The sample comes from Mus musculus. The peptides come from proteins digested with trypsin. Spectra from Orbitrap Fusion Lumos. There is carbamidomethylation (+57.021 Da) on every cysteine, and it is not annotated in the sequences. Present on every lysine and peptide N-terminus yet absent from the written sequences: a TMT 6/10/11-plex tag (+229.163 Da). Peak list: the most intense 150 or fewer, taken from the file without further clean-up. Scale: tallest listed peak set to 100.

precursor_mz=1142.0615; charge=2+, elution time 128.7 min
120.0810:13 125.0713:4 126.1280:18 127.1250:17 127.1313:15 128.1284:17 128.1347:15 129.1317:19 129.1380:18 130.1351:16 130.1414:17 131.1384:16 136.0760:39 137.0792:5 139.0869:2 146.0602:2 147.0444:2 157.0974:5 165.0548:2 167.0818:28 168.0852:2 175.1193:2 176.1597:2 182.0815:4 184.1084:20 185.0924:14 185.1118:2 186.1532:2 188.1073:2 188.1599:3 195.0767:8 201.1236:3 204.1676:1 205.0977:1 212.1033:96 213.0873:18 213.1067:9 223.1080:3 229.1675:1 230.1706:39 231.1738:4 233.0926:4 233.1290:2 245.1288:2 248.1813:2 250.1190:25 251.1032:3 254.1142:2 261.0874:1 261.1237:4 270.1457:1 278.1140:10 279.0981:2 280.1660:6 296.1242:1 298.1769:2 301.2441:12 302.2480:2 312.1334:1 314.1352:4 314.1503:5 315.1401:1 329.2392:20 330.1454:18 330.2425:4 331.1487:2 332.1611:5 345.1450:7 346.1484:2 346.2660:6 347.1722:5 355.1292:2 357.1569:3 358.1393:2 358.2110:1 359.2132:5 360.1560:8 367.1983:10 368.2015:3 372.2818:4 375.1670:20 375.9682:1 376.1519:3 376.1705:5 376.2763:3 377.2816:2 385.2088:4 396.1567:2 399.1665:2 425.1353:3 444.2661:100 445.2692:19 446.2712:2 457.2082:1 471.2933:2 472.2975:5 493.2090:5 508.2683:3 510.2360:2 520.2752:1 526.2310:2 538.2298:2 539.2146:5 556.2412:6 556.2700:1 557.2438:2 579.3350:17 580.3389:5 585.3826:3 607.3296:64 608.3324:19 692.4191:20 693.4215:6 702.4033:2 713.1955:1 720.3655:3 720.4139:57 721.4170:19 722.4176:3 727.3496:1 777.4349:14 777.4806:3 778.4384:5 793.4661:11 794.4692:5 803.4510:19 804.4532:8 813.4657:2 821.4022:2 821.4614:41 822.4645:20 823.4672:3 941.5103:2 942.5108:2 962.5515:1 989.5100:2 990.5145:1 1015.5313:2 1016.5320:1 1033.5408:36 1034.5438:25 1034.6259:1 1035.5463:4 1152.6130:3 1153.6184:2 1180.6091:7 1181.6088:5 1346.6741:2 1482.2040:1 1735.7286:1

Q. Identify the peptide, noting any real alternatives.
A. VDYLTPDFPSLSYPNYY
Est. probability: 99%

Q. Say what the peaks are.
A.
444.2661	b2
212.1033	internal-PN
607.3296	b3
720.4139	b4
821.4614	b5
136.0760	immonium Y
230.1706	intact tag
1033.5408	b7
167.0818	internal-PS-H2O
1034.5438	b7 isotope
250.1190	internal-NY-CO
375.1670	internal-YPN
822.4645	b5 isotope
184.1084	internal-PN-CO
692.4191	a4
329.2392	b1
803.4510	b5-H2O
721.4170	b4 isotope
129.1317	reporter
608.3324	b3 isotope
445.2692	b2 isotope
213.0873	internal-PD
126.1280	reporter
129.1380	reporter
128.1284	reporter
579.3350	a3
127.1250	reporter
130.1414	reporter
131.1384	reporter
130.1351	reporter
127.1313	reporter
128.1347	reporter
185.0924	internal-PS
120.0810	immonium F
301.2441	a1
793.4661	a5
278.1140	internal-NY
213.1067	internal-PN isotope
360.1560	internal-PDF
804.4532	b5-H2O isotope
345.1450	y2
1180.6091	b8
693.4215	a4 isotope
280.1660	internal-PSL-H2O
556.2412	y4
157.0974	internal-PS-CO
539.2146	y4-NH3
580.3389	a3 isotope
794.4692	a5 isotope
376.1705	internal-YPN isotope
332.1611	internal-FPS
314.1503	internal-FPS-H2O
1181.6088	b8 isotope
137.0792	immonium Y isotope
233.0926	internal-SY-H2O
261.1237	internal-YP
182.0815	y1
1035.5463	b7 2nd isotope
314.1352	internal-TPD
385.2088	internal-PSLS
231.1738	intact tag isotope
330.2425	b1 isotope
223.1080	internal-SY-CO
201.1236	internal-SL
823.4672	b5 2nd isotope
251.1032	internal-SY
1152.6130	a8
722.4176	b4 2nd isotope
233.1290	internal-YP-CO
1015.5313	b7-H2O
557.2438	y4 isotope
168.0852	internal-PS-H2O isotope
1153.6184	a8 isotope
298.1769	internal-PSL
1346.6741	b10-H2O
702.4033	b4-H2O
346.1484	y2 isotope
538.2298	y4-H2O
279.0981	internal-DY
185.1118	internal-PN-CO isotope
302.2480	a1 isotope
245.1288	internal-FP
446.2712	b2 2nd isotope
457.2082	internal-PDFP
296.1242	internal-TPD-H2O
1016.5320	b7-H2O isotope
315.1401	internal-TPD isotope

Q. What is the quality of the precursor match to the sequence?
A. m/z calculated: 1142.0566. Resulting error: +4.3 ppm.

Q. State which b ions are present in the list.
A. b1, b2, b3, b4, b5, b7 and b8.